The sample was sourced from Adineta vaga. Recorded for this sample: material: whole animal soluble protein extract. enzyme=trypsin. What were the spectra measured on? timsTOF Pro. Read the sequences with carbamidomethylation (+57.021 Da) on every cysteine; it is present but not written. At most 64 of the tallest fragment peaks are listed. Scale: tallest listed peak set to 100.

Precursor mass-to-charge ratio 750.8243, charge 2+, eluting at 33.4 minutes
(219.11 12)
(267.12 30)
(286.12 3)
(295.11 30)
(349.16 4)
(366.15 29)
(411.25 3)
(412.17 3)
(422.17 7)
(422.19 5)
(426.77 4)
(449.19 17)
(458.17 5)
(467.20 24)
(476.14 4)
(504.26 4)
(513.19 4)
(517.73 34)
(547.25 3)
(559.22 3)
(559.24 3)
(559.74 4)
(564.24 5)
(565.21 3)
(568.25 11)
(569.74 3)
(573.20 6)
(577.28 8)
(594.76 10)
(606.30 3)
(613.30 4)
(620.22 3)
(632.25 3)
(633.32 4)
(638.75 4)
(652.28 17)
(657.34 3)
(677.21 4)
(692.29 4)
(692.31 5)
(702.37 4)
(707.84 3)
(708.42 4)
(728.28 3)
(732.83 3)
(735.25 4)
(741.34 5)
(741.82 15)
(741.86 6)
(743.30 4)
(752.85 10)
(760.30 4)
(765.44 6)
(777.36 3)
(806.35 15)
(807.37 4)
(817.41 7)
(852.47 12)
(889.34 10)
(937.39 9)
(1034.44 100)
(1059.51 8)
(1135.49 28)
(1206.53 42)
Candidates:
1. YMATPMSDDNVEK (90%)
Calculated monoisotopic mass: 1499.6272 Da
Precursor error: +4.5 ppm
Share of listed intensity explained: 63%
Cleavages seen: 5 of 12
Source protein: Uncharacterized protein (XAT740_LOCUS63341, A0A816HS14)
Position in protein: 20-32
Neutral mass: 1499.634 Da
Order taken from the database: Y1-M2, S7-K13
Peak annotations:
mz,ion
1034.44,y9
1206.53,y11
517.73,y9++
295.11,b2
267.12,a2
366.15,b3
1135.49,y10
467.20,b4
449.19,b4-H2O
806.35,y7
741.82,prec-H2O++
568.25,y10++
594.76,y11-H2O++
937.39,y8
564.24,b5
559.74,y10-NH3++
559.24,y10-H2O++